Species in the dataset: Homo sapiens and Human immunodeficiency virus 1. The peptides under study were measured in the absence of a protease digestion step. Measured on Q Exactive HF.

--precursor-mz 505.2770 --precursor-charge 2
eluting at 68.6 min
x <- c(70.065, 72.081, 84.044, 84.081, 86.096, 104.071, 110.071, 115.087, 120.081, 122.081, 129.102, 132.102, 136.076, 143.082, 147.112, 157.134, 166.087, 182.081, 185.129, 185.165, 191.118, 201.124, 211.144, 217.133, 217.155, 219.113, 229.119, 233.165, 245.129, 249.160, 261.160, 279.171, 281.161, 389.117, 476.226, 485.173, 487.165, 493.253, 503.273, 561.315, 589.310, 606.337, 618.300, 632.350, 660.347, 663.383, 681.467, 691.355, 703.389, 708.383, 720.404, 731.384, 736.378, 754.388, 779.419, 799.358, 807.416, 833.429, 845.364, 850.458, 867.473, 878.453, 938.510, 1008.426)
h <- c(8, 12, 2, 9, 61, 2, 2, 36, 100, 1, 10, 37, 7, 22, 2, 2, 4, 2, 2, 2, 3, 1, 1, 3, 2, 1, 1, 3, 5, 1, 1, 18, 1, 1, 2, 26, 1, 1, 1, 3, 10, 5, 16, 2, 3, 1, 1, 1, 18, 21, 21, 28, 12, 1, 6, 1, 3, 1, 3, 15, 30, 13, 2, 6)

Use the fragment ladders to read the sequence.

The precursor sits at m/z 505.2770 with charge 2+, so the neutral mass is 1008.539 Da.

For the y series, read from the C-terminus and start from water plus a proton (19.018):
y1 132.102: +113.084 = L/I
y2 279.171: +147.069 = F
y ion 663.383: +384.212 = a stretch of undetermined residues
y ion 720.404: +57.021 = G
y ion 867.473: +147.069 = F
y ion 938.510: +71.037 = A
Taking the last y ion from MH+ leaves 71.04 = A

b ladder, starting at 1.007 for a proton, read from the N-terminus:
b2 143.082: +142.075 = maybe A + A
b ion 503.273: +360.191 = a stretch of undetermined residues
b ion 618.300: +115.027 = D
b ion 731.384: +113.084 = L/I
b ion 878.453: +147.069 = F
Subtract the last b ion from the whole peptide (MH+, less water): 113.08 = L/I

b 503.273 plus y 663.383 differs from the neutral mass plus two protons by 156.10 = R

The matching peptide is AAFGRDLFL; 1008.539 Da is its calculated mass. Telling L from I takes more than these masses.

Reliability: high, 99%
Marked peaks:
F immonium: 120.081
L/I immonium: 86.096
y1: 132.102
a2: 115.087
y7: 867.473
b7: 731.384
b2: 143.082
y6: 720.404
y2: 279.171
a7: 703.389
b6: 618.300
a8: 850.458
b8: 878.453
internal AF-28: 191.118
internal FGRD: 476.226
y8: 938.510
b5: 503.273
internal DL: 229.119
internal AF: 219.113
internal DL-28: 201.124
y5: 663.383
y2-18: 261.160